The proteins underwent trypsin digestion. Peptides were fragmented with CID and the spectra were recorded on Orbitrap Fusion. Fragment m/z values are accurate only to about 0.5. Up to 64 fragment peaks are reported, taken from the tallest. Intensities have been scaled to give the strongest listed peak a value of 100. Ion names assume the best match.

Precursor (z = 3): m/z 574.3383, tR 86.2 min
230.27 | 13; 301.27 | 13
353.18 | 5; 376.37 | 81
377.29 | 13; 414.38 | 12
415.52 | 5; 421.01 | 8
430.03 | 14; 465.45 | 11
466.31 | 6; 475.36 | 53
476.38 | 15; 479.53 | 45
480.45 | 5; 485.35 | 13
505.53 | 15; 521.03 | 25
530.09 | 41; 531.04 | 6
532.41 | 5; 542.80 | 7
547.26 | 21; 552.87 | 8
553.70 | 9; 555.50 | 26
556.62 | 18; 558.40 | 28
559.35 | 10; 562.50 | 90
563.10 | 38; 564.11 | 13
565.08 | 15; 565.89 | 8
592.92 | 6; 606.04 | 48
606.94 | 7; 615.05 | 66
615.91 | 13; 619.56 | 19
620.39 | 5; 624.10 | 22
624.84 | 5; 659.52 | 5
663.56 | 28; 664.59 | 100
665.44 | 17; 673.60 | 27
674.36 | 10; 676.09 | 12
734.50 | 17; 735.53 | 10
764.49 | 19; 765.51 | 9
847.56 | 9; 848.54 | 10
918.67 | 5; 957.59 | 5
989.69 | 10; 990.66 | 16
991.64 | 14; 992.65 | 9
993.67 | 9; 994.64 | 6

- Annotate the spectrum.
  376.37: y(1); 377.29: y(1) iso1; 430.03: b(6)²⁺; 475.36: y(2); 476.38: y(2) iso1; 479.53: b(7)²⁺; 521.03: b(8)-H2O²⁺; 530.09: b(8)²⁺; 558.40: y(3)-H2O; 559.35: y(3)-H2O iso1; 592.92: y(9)²⁺; 615.05: b(10)-H2O²⁺; 624.10: b(10)²⁺; 663.56: y(4); 664.59: b(11)-H2O²⁺; 673.60: b(11)²⁺; 764.49: y(5); 765.51: y(5) iso1; 957.59: b(7)

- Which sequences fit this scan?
  [TMT6plex]-IHGSSFVTSTVK[TMT6plex] [99%]

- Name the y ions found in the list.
  y1, y2, y4, y5 and y9.

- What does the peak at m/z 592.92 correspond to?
  It is y(9)²⁺ at m/z 592.92: the last 9 residues (SSFVTSTVK), charge 2+.